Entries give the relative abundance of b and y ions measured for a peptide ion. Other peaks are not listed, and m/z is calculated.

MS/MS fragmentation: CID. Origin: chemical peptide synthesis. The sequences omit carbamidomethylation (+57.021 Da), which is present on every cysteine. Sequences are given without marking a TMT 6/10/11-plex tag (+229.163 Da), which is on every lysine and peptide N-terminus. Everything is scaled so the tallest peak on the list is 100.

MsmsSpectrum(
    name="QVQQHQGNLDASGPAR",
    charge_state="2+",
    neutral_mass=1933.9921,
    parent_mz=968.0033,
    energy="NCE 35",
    ions=[(343.209, 1.1, "y(3)"), (358.229, 18.2, "b(1)"), (400.230, 5.7, "y(4)"), (457.297, 14.8, "b(2)"), (487.262, 8.0, "y(5)"), (558.299, 100.0, "y(6)"), (585.356, 19.3, "b(3)"), (631.844, 1.1, "b(9)²⁺"), (673.326, 9.1, "y(7)"), (689.357, 4.5, "b(10)²⁺"), (713.414, 22.7, "b(4)"), (739.858, 2.3, "y(14)²⁺"), (786.410, 6.8, "y(8)"), (789.393, 3.4, "y(15)²⁺"), (845.429, 1.1, "b(14)²⁺"), (850.473, 23.9, "b(5)"), (900.453, 3.4, "y(9)"), (957.475, 15.9, "y(10)"), (978.532, 11.4, "b(6)"), (1035.553, 3.4, "b(7)"), (1085.533, 10.2, "y(11)"), (1149.596, 4.5, "b(8)"), (1222.592, 18.2, "y(12)"), (1262.680, 5.7, "b(9)"), (1350.651, 6.8, "y(13)"), (1377.707, 47.7, "b(10)"), (1448.744, 2.3, "b(11)"), (1478.709, 6.8, "y(14)"), (1577.778, 4.5, "y(15)"), (1592.798, 1.1, "b(13)"), (1760.888, 3.4, "b(15)")]
)

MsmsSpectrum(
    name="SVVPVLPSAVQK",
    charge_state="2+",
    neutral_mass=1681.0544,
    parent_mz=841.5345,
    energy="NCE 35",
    ions=[(317.202, 23.2, "b(1)"), (376.276, 10.1, "y(1)"), (416.271, 63.8, "b(2)"), (429.766, 1.4, "y(6)²⁺"), (486.308, 4.3, "y(7)²⁺"), (504.334, 11.6, "y(2)"), (515.339, 100.0, "b(3)"), (603.403, 7.2, "y(3)"), (612.392, 2.9, "b(4)"), (683.437, 4.3, "y(11)²⁺"), (711.460, 15.9, "b(5)"), (824.544, 27.5, "b(6)"), (858.525, 37.7, "y(6)"), (971.609, 7.2, "y(7)"), (1079.666, 1.4, "b(9)"), (1167.730, 37.7, "y(9)"), (1266.798, 2.9, "y(10)")]
)

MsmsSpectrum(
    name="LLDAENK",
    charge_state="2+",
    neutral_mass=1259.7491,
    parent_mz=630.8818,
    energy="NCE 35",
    ions=[(343.254, 21.0, "b(1)"), (345.703, 2.0, "y(4)²⁺"), (376.276, 10.0, "y(1)"), (456.338, 17.0, "b(2)"), (490.319, 22.0, "y(2)"), (571.365, 100.0, "b(3)"), (619.361, 9.0, "y(3)"), (642.402, 5.0, "b(4)"), (690.398, 94.0, "y(4)"), (771.445, 17.0, "b(5)"), (805.425, 28.0, "y(5)"), (885.488, 7.0, "b(6)"), (918.509, 31.0, "y(6)")]
)

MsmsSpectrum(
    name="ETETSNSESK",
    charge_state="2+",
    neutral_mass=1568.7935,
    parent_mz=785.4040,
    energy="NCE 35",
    ions=[(359.213, 43.0, "b(1)"), (376.276, 38.0, "y(1)"), (397.216, 4.0, "y(5)²⁺"), (440.732, 2.0, "y(6)²⁺"), (460.260, 20.0, "b(2)"), (463.308, 93.0, "y(2)"), (555.777, 6.0, "y(8)²⁺"), (589.303, 89.0, "b(3)"), (592.350, 20.0, "y(3)"), (606.301, 2.0, "y(9)²⁺"), (679.382, 51.0, "y(4)"), (690.351, 46.0, "b(4)"), (793.425, 41.0, "y(5)"), (880.457, 61.0, "y(6)"), (891.426, 35.0, "b(6)"), (978.458, 15.0, "b(7)"), (981.505, 100.0, "y(7)"), (1107.500, 79.0, "b(8)"), (1110.548, 20.0, "y(8)"), (1194.532, 23.0, "b(9)"), (1211.595, 71.0, "y(9)")]
)

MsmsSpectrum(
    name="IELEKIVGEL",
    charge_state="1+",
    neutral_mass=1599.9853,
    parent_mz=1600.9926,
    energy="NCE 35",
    ions=[(472.297, 2.0, "b(2)"), (585.381, 2.0, "b(3)"), (714.424, 9.0, "b(4)"), (887.576, 12.0, "y(6)"), (1016.619, 4.0, "y(7)"), (1071.681, 79.0, "b(5)"), (1129.703, 10.0, "y(8)"), (1184.766, 90.0, "b(6)"), (1258.746, 11.0, "y(9)"), (1283.834, 100.0, "b(7)"), (1340.855, 30.0, "b(8)"), (1469.898, 92.0, "b(9)")]
)

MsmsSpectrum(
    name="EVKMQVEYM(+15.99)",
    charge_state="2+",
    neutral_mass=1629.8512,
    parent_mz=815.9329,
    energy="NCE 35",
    ions=[(329.117, 5.0, "y(2)"), (359.213, 4.0, "b(1)"), (458.281, 4.0, "b(2)"), (473.793, 3.0, "b(4)²⁺"), (537.823, 25.0, "b(5)²⁺"), (557.228, 1.0, "y(4)"), (587.296, 29.0, "y(7)²⁺"), (651.878, 89.0, "b(7)²⁺"), (685.286, 1.0, "y(5)"), (733.410, 100.0, "b(8)²⁺"), (946.580, 4.0, "b(4)"), (1074.638, 6.0, "b(5)"), (1173.585, 11.0, "y(7)"), (1272.653, 3.0, "y(8)"), (1302.749, 8.0, "b(7)"), (1465.812, 2.0, "b(8)")]
)

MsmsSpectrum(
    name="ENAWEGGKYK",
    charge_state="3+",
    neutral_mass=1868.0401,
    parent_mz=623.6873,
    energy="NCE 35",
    ions=[(359.213, 17.2, "b(1)"), (376.276, 20.7, "y(1)"), (448.802, 3.4, "y(3)²⁺"), (473.256, 20.7, "b(2)"), (477.313, 13.8, "y(4)²⁺"), (505.824, 100.0, "y(5)²⁺"), (539.339, 24.1, "y(2)"), (544.293, 24.1, "b(3)"), (570.345, 24.1, "y(6)²⁺"), (663.385, 37.9, "y(7)²⁺"), (665.861, 20.7, "b(8)²⁺"), (698.903, 34.5, "y(8)²⁺"), (730.372, 17.2, "b(4)"), (747.393, 20.7, "b(9)²⁺"), (755.925, 79.3, "y(9)²⁺"), (859.415, 79.3, "b(5)"), (916.436, 3.4, "b(6)"), (1010.640, 13.8, "y(5)"), (1139.682, 6.9, "y(6)")]
)